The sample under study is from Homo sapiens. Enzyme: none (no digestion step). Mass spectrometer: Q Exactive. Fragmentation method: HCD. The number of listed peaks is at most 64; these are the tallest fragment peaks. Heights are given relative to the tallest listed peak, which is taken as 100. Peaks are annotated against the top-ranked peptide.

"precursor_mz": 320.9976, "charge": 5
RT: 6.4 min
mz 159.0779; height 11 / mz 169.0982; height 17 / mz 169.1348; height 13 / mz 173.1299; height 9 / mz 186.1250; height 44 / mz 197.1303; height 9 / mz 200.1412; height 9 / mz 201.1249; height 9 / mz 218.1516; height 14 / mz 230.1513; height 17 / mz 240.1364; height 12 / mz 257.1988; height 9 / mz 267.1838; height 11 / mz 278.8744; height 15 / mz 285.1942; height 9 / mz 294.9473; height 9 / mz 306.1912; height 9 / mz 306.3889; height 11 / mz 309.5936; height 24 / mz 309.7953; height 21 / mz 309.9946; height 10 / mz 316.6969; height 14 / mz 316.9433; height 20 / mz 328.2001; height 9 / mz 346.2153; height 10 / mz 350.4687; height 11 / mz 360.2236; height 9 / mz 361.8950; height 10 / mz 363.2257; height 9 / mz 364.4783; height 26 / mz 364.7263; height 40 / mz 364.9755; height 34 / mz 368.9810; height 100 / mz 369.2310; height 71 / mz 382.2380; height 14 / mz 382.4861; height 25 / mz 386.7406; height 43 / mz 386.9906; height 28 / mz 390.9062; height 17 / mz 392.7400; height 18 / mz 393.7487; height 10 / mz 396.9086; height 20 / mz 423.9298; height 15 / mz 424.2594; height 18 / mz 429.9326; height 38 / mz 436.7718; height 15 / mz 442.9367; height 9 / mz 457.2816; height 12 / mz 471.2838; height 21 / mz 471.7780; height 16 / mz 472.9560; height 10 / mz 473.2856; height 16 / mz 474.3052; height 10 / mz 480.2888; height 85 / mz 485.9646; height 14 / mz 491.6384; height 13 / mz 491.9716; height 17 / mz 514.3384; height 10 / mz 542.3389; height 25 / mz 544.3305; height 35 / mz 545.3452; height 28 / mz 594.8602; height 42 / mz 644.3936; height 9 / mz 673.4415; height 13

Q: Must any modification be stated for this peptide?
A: Modifications to report: none.

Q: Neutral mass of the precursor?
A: (m/z − 1.00728) × 5 = 1599.952 Da.

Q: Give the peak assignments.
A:
- 218.1516: y2
- 474.3052: y4
- 545.3452: y5
- 673.4415: y6
- 436.7718: y8^2
- 480.2888: y9^2
- 544.3305: y10^2
- 363.2257: y10^3
- 594.8602: y11^2
- 396.9086: y11^3
- 644.3936: y12^2
- 429.9326: y12^3
- 491.6384: y14^3
- 309.5936: y15^5
- 200.1412: y2-H2O
- 201.1249: y2-NH3
- 457.2816: y4-NH3
- 392.7400: y7-NH3^2
- 471.2838: y9-H2O^2
- 471.7780: y9-NH3^2
- 285.1942: internal-GKV
- 328.2001: internal-AQK
- 309.7953: y15^5 iso1
- 309.9946: y15^5 iso2
- 491.9716: y14^3 iso1

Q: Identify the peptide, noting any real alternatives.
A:
- GAGKVTKSAQKAQKAK - firm